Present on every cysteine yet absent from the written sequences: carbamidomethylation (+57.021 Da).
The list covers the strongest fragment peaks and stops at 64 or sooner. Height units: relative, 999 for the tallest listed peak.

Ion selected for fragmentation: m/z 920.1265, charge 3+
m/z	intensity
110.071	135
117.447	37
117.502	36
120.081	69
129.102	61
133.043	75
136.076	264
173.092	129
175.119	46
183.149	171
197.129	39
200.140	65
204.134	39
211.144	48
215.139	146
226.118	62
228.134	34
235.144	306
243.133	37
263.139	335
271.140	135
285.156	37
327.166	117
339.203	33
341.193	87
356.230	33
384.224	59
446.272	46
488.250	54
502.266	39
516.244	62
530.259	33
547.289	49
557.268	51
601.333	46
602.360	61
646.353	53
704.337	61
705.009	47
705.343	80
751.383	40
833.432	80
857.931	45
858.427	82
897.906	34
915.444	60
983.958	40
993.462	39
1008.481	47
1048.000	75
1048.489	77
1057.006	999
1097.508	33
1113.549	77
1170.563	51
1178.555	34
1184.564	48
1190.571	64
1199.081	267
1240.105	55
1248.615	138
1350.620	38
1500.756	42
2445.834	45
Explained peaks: 204.13: y2 | 341.19: y3 | 557.27: y5 | 704.34: y6 | 1500.76: y13 | 857.93: y15(2+) | 915.44: y16(2+) | 1008.48: y17(2+) | 1057.01: y18(2+) | 1113.55: y19(2+) | 1170.56: y20(2+) | 1199.08: y21(2+) | 1248.62: y22(2+) | 263.14: b2 | 646.35: b6 | 129.10: y1-18 | 1048.00: y18-18(2+) | 1048.49: y18-17(2+) | 1190.57: y21-17(2+) | 1240.11: y22-17(2+) | 516.24: b5-17 | 235.14: a2 | 183.15: internal-LP-28 | 200.14: internal-NL-28 | 211.14: internal-LP | 215.14: internal-LE-28 | 228.13: internal-NL | 243.13: internal-LE | 271.14: internal-VGN | 285.16: internal-GNL | 384.22: internal-VGNL | 110.07: imm(H) | 120.08: imm(F) | 136.08: imm(Y) | 858.43: y15(2+) iso1
First choice: VYVGNLPWDVDNGRLEQVFSEHGK
Reliability: confident, 99%
Competing matches: none
Mods: none
Theoretical neutral mass: 2757.3511 Da
Bonds covered: 13 of 23
Precursor neutral mass: 2757.358 Da
Residues whose order the peaks leave open: V1-Y2, V10-D11, N12-V18, S20-E21, G23-K24

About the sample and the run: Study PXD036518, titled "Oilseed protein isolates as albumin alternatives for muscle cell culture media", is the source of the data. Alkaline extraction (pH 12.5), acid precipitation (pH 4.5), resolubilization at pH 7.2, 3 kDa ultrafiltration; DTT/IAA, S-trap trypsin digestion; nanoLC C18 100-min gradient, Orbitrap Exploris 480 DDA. Digest: trypsin. Peptides were fragmented with HCD and the spectra were recorded on Orbitrap Exploris 480.